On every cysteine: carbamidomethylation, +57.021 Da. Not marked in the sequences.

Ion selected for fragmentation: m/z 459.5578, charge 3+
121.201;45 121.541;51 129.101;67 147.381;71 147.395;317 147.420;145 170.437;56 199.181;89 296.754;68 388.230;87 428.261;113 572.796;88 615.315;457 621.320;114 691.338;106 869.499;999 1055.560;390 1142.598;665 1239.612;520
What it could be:
1. M[Oxidation]SSGEPIRDNVR (confidence 90%)
Chemical formula: C54H93N19O21S; Calculated mass: 1375.6514 Da; Cleavages seen: 5 of 11; Observed mass: 1375.652 Da; Order not fixed by the main ion series: G4-E5, P6-D9, N10-R12
Peaks accounted for:
y3	388.230
y11²⁺	615.315
y7	869.499
y9	1055.560
y10	1142.598

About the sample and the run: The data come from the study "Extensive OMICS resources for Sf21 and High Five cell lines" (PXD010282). Organisms in this study: Spodoptera frugiperda and Trichoplusia ni. The sample: strain: High Five; material: cells; extract: tryptic peptides, high pH reversed-phase prefractionated; method: MaxQuant Andromeda peak list, HCD FTMS. Protein cleavage by trypsin. Where isotope peaks gave a fragment's charge, it was converted to its singly charged m/z.